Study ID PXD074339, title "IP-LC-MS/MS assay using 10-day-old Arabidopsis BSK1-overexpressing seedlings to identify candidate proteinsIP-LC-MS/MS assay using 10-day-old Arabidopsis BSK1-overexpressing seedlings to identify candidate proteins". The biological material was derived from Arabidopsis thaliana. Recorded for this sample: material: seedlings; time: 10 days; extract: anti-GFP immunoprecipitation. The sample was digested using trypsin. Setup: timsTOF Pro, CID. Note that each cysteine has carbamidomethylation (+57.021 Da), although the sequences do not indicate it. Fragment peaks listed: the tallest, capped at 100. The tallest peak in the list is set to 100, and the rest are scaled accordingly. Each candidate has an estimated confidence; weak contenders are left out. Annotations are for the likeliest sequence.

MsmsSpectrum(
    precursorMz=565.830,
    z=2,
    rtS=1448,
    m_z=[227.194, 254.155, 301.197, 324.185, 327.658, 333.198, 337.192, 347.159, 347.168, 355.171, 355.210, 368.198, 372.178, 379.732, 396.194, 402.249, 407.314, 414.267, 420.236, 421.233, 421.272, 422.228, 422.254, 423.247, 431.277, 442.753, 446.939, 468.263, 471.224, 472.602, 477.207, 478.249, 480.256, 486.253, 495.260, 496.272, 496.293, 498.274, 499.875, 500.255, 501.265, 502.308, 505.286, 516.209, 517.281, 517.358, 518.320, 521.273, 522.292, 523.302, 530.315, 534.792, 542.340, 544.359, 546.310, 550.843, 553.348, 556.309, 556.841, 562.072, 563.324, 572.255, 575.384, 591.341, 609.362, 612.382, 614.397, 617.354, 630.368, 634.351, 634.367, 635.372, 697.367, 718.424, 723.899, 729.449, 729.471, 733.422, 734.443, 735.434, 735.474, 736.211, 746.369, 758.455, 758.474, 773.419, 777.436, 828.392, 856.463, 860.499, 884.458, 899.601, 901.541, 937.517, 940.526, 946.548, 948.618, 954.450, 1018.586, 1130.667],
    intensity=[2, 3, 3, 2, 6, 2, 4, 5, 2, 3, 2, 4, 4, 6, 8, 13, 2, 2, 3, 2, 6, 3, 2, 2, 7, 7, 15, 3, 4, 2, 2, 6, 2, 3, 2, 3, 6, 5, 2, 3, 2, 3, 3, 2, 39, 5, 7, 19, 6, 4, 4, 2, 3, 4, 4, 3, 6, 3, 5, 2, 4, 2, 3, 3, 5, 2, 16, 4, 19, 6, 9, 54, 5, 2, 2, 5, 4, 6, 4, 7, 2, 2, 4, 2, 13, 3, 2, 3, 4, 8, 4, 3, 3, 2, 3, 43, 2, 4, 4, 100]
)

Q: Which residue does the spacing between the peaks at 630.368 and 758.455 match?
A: The separation is 128.087, consistent with lysine (K) at residue mass 128.095.

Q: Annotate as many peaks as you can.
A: 402.249 y4 | 517.281 y5 | 630.368 y6 | 758.455 y7 | 379.732 y7^2+ | 946.548 y9 | 530.315 y10^2+ | 614.397 b6 | 422.228 b9^2+ | 500.255 y5-NH3 | 254.155 b3-H2O | 1130.667 p

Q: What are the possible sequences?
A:
- ALSTKLN(+0.98)GGLR 99%

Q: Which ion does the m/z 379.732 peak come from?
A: The signal at m/z 379.732 is annotated y7^2+: the last 7 residues (KLNGGLR), charge 2+.

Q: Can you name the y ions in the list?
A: y4, y5, y6, y7, y9 and y10.

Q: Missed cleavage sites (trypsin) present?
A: Yes; the enzyme missed 1, after K5.

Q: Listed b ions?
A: b6 and b9.